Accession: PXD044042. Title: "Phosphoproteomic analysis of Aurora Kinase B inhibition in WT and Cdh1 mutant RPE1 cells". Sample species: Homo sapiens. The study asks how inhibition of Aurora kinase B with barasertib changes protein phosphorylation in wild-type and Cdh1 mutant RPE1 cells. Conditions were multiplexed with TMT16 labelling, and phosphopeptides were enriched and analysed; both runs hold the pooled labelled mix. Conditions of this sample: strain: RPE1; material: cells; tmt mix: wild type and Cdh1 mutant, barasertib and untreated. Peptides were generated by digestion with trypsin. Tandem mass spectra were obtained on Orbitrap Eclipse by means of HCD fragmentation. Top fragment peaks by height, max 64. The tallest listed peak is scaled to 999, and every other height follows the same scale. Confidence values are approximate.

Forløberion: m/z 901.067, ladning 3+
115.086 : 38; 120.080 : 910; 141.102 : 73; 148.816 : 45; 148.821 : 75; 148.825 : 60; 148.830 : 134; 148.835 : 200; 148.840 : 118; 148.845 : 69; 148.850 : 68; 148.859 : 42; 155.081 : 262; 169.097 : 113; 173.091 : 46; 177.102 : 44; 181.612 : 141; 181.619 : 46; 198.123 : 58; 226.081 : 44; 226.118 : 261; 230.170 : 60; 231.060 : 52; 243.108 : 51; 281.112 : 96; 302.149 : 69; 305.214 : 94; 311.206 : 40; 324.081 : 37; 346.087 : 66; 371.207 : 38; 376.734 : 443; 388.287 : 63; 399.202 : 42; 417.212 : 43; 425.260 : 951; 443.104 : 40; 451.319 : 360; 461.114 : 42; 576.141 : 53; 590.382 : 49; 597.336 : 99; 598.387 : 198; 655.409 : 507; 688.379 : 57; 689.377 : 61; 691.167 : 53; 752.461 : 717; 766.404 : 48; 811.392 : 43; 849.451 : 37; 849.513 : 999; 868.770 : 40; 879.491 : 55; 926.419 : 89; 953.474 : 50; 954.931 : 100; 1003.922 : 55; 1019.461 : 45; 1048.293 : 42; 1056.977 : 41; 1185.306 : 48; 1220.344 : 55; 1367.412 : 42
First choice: NQDDDDDDDDGFFGPALPPGFK[TMTpro]
Posterior probability: 90%
PTMs: a TMTpro tag on K22; Calculated mass: 2700.1788 Da; Explained intensity: 71%; Bond coverage: 9 of 21; Protein: GPALPP motifs-containing protein 1 (GPALPP1, Q8IXQ4); Protein positions: 79-100; Neutral mass: 2700.179 Da; Order not shown by the fragments: N1-Q2, D10-G11, F13-L17
Assigned peaks: 451.319 is y1, 598.387 is y2, 655.409 is y3, 752.461 is y4, 376.734 is y4(2+), 849.513 is y5, 425.260 is y5(2+), 243.108 is b2, 1048.293 is b9, 1220.344 is b11, 1367.412 is b12, 226.081 is b2-NH3, 141.102 is internal PA-CO, 155.081 is internal GP, 169.097 is internal PA, 226.118 is internal GPA, 231.060 is internal DD, 302.149 is internal FGP, 346.087 is internal DDD, 399.202 is internal PPGF, 461.114 is internal DDDD, 120.080 is F immonium, 305.214 is tag ion